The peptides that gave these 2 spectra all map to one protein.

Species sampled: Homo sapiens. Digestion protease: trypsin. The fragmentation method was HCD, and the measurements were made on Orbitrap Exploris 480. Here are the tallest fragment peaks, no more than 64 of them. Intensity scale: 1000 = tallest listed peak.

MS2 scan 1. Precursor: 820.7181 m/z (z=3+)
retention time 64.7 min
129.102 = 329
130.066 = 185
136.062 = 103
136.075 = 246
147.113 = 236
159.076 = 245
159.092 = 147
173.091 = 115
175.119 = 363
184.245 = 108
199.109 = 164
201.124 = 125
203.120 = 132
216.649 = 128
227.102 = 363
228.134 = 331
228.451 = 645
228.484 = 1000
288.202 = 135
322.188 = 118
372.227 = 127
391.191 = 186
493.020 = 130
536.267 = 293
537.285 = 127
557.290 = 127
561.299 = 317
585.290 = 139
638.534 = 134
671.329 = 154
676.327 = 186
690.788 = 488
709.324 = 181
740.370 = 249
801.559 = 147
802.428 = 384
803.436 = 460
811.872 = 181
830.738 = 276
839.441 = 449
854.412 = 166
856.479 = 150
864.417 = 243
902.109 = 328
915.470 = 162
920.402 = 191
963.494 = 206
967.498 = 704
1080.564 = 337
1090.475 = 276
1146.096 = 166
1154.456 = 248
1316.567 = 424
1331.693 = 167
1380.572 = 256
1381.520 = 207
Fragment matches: {"175.119": "y1+", "391.191": "y3+", "561.299": "y5+", "676.327": "y6+", "920.402": "y8+", "1154.456": "y10+", "1380.572": "y12+", "690.788": "y12++", "740.370": "b6+", "839.441": "b7+", "967.498": "b8+", "1080.564": "b9+", "1316.567": "y12-CH4SO+"}
Candidates, best first:
1. ILNHFDVQLPESM[+15.9949]EDDGLSER	0.99

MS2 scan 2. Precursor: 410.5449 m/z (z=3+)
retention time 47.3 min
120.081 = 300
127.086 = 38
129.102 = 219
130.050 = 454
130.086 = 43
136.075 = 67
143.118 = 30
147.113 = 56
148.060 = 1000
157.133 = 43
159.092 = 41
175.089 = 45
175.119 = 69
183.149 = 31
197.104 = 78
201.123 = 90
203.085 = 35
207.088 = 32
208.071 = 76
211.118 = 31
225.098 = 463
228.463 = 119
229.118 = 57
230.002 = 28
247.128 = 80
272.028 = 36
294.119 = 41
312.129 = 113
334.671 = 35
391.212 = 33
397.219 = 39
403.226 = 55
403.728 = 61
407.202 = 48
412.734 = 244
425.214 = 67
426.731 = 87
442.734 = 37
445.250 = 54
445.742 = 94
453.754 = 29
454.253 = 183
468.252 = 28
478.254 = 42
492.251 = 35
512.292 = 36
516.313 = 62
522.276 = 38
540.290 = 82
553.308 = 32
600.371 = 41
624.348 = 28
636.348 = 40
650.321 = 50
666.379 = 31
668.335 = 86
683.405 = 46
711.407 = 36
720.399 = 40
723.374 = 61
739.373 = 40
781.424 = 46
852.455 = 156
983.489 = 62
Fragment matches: {"148.060": "y1+", "247.128": "y2+", "225.098": "b2+", "312.129": "b3+", "425.214": "b4+", "553.308": "b5+", "668.335": "b6+", "334.671": "b6++", "781.424": "b7+", "391.212": "b7++", "852.455": "b8+", "426.731": "b8++", "983.489": "b9+", "492.251": "b9++", "130.050": "y1-H2O+", "229.118": "y2-H2O+", "207.088": "b2-H2O+", "294.119": "b3-H2O+", "407.202": "b4-H2O+", "650.321": "b6-H2O+", "197.104": "a2+", "397.219": "a4+", "175.089": "internal-AM-CO", "201.123": "internal-SL", "203.085": "internal-AM"}
Candidates, best first:
1. SHSLKDLAMVE	0.99

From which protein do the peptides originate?
Small subunit processome component 20 homolog (UTP20, O75691).